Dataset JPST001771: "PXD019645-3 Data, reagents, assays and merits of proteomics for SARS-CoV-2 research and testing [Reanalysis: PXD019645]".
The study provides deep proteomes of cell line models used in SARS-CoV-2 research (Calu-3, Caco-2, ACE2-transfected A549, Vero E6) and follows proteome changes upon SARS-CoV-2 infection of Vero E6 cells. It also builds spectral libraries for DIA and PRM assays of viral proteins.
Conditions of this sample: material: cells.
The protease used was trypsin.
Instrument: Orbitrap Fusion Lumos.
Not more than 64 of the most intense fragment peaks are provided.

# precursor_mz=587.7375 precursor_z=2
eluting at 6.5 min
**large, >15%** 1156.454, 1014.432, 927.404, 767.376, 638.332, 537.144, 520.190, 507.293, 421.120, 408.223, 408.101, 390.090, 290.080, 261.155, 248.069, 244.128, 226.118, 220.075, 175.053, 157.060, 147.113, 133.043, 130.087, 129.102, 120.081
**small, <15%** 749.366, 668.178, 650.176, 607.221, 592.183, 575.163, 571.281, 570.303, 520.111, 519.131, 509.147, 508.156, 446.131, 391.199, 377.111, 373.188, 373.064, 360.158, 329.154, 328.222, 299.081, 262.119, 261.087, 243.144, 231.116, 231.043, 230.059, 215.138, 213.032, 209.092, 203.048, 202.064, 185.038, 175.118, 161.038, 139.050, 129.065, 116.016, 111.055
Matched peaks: y1+ at 147.11, y2+ at 261.16, y3+ at 408.22, y4+ at 507.29, y5+ at 638.33, y6+ at 767.38, y7+ at 927.40, y8+ at 1014.43, b2+ at 248.07, b3+ at 408.10, b4+ at 537.14, b5+ at 668.18, y1-H2O+ at 129.10, y1-NH3+ at 130.09, y2-H2O+ at 243.14, y2-NH3+ at 244.13, y3-NH3+ at 391.20, y6-H2O+ at 749.37, b2-H2O+ at 230.06, b3-H2O+ at 390.09, b4-H2O+ at 519.13, b5-H2O+ at 650.18, a1+ at 133.04, a2+ at 220.08, a4+ at 509.15, internal MV at 231.12, internal EM at 261.09, internal FN at 262.12, internal C(+57.02)E at 290.08, internal EMV at 360.16, internal SC(+57.02)E at 377.11, internal C(+57.02)EM at 421.12, internal SC(+57.02)EM at 508.16, internal C(+57.02)EMV at 520.19, immonium F at 120.08
Leading candidate: C(+57.02)SC(+57.02)EMVFNK, probability 99%
Modifications: carbamidomethylation on C1 and carbamidomethylation on C3
Elemental formula: C47H75N13O16S3
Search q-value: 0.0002
Observed mass: 1173.460 Da
Stretches of unproven order: none